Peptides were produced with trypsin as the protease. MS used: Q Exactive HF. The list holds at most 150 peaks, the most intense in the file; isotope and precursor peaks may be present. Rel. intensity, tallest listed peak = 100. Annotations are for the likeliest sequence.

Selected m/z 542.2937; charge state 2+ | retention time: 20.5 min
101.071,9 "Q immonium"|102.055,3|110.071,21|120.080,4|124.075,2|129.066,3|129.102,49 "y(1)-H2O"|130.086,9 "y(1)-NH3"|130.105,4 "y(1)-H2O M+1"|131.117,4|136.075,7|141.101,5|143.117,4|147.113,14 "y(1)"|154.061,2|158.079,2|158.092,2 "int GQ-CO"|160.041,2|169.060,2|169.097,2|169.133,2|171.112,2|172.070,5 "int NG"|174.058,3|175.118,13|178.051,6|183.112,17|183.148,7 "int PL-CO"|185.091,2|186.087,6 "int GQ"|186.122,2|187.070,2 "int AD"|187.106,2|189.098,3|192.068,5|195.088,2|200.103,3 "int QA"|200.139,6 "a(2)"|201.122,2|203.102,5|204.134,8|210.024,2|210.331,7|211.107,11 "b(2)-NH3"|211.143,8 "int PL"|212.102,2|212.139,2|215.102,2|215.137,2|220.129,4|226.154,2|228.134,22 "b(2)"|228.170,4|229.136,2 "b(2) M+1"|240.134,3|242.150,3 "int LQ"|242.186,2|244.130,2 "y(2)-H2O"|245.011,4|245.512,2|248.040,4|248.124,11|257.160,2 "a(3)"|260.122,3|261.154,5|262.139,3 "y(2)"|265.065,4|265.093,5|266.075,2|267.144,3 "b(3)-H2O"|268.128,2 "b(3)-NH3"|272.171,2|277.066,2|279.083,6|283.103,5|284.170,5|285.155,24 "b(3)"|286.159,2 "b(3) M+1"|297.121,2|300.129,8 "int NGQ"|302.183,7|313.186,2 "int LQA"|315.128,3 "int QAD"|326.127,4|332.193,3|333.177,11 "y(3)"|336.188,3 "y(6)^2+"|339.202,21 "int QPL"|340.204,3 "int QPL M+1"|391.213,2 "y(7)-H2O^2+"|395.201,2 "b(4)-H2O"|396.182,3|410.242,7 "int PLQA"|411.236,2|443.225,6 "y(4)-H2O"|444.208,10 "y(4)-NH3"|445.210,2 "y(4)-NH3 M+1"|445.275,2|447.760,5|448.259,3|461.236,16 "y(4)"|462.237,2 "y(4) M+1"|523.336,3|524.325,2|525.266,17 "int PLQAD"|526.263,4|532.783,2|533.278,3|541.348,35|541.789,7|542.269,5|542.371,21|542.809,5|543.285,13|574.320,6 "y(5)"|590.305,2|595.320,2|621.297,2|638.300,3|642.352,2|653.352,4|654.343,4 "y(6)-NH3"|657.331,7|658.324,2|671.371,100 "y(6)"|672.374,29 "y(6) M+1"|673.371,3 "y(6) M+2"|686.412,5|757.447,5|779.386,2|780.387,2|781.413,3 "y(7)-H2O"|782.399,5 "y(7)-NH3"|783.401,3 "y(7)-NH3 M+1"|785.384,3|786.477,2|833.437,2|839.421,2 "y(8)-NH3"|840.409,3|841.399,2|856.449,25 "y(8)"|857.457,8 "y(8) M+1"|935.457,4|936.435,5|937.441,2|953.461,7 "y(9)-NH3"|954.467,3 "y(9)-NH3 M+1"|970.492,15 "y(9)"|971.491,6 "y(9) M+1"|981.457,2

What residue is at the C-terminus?
Lysine, K.

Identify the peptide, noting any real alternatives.
INGQPLQADK
Estimated probability: 99%
Likely co-fragmented peptide: MGHAGAIIAGGK, 2+, precursor 541.79. Ions: y(2) 204.134, y(3) 261.154, b(3) 326.127, y(4) 332.193, y(5) 445.275